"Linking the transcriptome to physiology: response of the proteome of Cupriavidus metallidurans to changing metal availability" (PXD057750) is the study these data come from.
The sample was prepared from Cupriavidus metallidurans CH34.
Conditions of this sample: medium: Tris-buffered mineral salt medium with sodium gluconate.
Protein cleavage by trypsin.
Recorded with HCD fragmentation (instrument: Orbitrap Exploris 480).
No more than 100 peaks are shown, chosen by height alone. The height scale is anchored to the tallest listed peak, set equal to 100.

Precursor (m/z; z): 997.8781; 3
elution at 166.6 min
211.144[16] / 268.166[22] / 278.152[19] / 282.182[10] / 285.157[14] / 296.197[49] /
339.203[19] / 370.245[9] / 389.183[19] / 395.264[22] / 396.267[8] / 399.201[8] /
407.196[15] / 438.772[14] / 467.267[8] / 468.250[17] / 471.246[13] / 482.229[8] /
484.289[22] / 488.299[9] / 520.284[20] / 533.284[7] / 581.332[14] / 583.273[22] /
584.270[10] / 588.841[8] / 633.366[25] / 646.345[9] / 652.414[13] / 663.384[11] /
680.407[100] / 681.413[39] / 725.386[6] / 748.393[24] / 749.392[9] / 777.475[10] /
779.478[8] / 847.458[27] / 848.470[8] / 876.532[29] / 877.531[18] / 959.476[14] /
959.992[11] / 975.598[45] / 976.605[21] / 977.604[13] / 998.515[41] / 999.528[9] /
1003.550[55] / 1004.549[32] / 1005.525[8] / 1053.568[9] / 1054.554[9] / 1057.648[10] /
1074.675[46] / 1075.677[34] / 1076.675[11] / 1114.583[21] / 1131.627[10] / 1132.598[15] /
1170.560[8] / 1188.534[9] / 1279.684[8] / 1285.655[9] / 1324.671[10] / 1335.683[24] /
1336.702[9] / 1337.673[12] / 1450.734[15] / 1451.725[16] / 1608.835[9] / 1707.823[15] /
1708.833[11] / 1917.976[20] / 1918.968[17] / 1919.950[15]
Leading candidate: [Carbamidomethyl]-LKANPVPVVVPIGAEDGFQGVVDLLEMK
Probability: 50%
Competing matches: LK[Carbamidomethyl]ANPVPVVVPIGAEDGFQGVVDLLEMK, 25%
Positional isomers that this scan does not fully resolve.
Ion assignments (best match): b6 (680.407), y9 (1003.550), internal VPV (296.197), b10 (1074.675), b9 (975.598), b6 iso1 (681.413), b10 iso1 (1075.677), y9 iso1 (1004.549), b8 (876.532), y7 (847.458), y5 (633.366), y12 (1335.683), y6 (748.393), internal PIGAED (583.273), internal PIG (268.166), b4 (484.289), internal VPVV (395.264), b9 iso1 (976.605), y10-NH3 (1114.583), y4 (520.284), y18 (1917.976), internal PIGA (339.203), y2 (278.152), y3-H2O (389.183), b8 iso1 (877.531), y18 iso1 (1918.968), internal PI (211.144), y13 iso1 (1451.725), y3 (407.196), y13 (1450.734), y16 (1707.823), y18++ (959.476), internal QGV (285.157), b5 (581.332), b8++ (438.772), internal DLLE (471.246), a6 (652.414), b9 iso2 (977.604), y16 iso1 (1708.833), b6-NH3 (663.384), b10 iso2 (1076.675), y10 (1131.627), b10-NH3 (1057.648), b7 (777.475), b2-NH3 (282.182), y6 iso1 (749.392), b9++ (488.299), b3 (370.245), b4-NH3 (467.267), internal VPVV iso1 (396.267)